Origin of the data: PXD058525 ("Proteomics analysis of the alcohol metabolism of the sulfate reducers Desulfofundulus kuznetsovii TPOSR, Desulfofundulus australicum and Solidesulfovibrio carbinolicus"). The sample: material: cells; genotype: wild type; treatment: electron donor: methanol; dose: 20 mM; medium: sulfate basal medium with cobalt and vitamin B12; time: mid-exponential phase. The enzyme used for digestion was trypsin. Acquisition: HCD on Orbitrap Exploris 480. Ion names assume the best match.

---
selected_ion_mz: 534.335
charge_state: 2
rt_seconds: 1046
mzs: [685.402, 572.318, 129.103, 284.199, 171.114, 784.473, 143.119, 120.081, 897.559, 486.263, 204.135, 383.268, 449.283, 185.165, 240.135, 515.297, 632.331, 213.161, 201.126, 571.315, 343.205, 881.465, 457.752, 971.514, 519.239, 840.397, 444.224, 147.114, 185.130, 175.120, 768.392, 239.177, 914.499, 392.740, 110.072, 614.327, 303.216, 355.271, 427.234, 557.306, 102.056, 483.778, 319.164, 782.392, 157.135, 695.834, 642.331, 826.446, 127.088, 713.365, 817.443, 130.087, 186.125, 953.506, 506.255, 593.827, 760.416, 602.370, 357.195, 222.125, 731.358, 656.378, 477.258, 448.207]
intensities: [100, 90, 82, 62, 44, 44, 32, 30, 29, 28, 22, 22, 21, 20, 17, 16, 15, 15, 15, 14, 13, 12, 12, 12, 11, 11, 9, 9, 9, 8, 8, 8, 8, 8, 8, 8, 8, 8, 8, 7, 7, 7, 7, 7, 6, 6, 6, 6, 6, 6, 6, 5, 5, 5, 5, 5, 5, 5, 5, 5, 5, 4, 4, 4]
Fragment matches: 685.402: y6; 572.318: y5; 129.103: y1-H2O; 284.199: b3; 171.114: b2; 784.473: y7; 143.119: a2; 897.559: y8; 383.268: b4; 449.283: y8²⁺; 185.165: int VL-CO; 515.297: y4; 213.161: int VL; 343.205: y6²⁺; 147.114: y1; 392.740: y7²⁺; 303.216: y2; 355.271: a4; 130.087: y1-NH3
Suggested sequence: AVLVLGPDRK, probability 0.99
Calculated mass: 1066.6499 Da | Intensity explained: 61% | Bonds covered: 7 of 9 | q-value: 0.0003 | From protein: Thiol peroxidase (C3Y92_17905, A0A4P6HS53)